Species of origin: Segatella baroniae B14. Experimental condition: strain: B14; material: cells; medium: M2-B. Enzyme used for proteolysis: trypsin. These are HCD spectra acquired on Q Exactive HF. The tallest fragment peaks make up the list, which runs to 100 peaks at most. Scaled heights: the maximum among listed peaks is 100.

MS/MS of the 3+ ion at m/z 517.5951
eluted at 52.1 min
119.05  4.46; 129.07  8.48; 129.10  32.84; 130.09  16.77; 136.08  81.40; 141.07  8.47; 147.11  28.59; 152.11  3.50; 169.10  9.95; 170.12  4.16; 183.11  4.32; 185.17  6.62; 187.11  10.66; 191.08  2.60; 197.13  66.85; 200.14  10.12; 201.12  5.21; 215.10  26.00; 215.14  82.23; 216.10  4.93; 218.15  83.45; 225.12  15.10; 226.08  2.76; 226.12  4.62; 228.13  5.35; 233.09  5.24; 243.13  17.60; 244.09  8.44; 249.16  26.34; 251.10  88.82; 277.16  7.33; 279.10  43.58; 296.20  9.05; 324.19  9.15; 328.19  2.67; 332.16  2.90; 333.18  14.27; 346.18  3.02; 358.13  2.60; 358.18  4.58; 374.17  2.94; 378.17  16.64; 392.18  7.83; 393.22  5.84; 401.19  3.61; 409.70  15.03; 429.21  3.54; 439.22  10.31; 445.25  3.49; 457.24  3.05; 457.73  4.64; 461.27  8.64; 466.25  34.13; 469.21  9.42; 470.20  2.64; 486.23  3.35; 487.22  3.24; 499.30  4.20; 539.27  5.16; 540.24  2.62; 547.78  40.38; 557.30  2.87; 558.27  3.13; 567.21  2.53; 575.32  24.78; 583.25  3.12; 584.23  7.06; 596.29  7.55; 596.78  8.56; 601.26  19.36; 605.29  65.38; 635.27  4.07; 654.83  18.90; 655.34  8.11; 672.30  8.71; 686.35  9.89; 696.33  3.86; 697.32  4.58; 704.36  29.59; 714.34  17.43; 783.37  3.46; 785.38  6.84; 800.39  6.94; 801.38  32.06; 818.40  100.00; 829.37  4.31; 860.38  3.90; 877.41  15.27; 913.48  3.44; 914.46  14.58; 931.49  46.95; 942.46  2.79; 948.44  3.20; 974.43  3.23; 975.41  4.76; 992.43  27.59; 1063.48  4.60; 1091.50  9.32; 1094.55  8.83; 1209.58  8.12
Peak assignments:
m/z 147.11: y1 +K
m/z 218.15: y2 +A
m/z 333.18: y3 +D
m/z 461.27: y4 +K
m/z 575.32: y5 +N
m/z 704.36: y6 +E
m/z 818.40: y7 +N
m/z 409.70: y7++
m/z 931.49: y8 +L
m/z 466.25: y8++
m/z 1094.55: y9 +Y
m/z 547.78: y9++
m/z 1209.58: y10 +D
m/z 605.29: y10++
m/z 654.83: y11++ +V
m/z 243.13: b2 +EL
m/z 129.10: y1-H2O
m/z 130.09: y1-NH3
m/z 200.14: y2-H2O
m/z 201.12: y2-NH3
m/z 557.30: y5-H2O
m/z 686.35: y6-H2O
m/z 800.39: y7-H2O
m/z 801.38: y7-NH3
m/z 401.19: y7-NH3++
m/z 913.48: y8-H2O
m/z 914.46: y8-NH3
m/z 457.73: y8-NH3++
m/z 539.27: y9-NH3++
m/z 596.29: y10-H2O++
m/z 596.78: y10-NH3++
m/z 225.12: b2-H2O
m/z 324.19: b3-H2O
m/z 439.22: b4-H2O
m/z 215.14: a2
m/z 187.11: int. VD-CO
m/z 215.10: int. VD
m/z 226.08: int. NE-H2O
m/z 228.13: int. LN
m/z 244.09: int. NE
m/z 249.16: int. YL-CO
m/z 251.10: int. DY-CO
m/z 277.16: int. YL
m/z 279.10: int. DY
m/z 328.19: int. LVD
m/z 378.17: int. VDY
m/z 392.18: int. DYL
m/z 429.21: int. NKDA
m/z 486.23: int. NENK
m/z 487.22: int. ENKD
m/z 136.08: Y immonium
Possible sequences:
  ELVDYLNENKDAK: confident, 99%
Modified residues: none
Cleavages seen: 11 of 12
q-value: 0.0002
Taxon: Segatella baroniae
Measured neutral mass: 1549.763 Da
Order taken from the database: E1-L2